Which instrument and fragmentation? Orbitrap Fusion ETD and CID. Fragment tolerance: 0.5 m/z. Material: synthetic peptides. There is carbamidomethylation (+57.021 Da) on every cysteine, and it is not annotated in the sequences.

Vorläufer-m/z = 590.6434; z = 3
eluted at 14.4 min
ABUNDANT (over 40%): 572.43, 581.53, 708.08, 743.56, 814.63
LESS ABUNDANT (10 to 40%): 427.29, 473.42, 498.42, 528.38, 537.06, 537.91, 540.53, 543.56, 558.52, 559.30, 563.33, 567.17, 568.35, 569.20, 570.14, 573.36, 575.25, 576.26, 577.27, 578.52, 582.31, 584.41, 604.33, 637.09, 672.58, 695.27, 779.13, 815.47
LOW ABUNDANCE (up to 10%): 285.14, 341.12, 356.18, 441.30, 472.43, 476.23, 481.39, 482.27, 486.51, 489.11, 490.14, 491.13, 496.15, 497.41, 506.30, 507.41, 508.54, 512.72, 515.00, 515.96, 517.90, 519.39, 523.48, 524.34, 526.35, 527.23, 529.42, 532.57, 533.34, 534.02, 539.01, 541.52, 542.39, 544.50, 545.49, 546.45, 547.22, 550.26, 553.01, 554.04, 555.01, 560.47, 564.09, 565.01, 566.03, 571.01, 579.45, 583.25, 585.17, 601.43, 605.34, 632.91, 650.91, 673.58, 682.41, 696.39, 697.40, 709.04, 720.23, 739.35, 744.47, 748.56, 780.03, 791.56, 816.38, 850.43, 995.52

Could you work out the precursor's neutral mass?
With 1.00728 as the proton mass, (m/z − 1.00728) × 3 = 1768.908 Da.

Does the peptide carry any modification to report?
No, none.

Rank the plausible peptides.
AAAAAAAAEQQSSNGPVKK (confident)

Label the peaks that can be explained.
814.63 = y17++ | 743.56 = y15++ | 708.08 = y14++ | 779.13 = y16++ | 672.58 = y13++ | 498.42 = b7 | 543.56 = y17+++ | 637.09 = y12++ | 567.17 = y18+++ | 528.38 = y5 | 537.06 = y10++ | 427.29 = b6 | 601.43 = y11++ | 356.18 = b5 | 739.35 = b17-H2O++ | 285.14 = b4

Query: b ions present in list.
b4, b5, b6 and b7.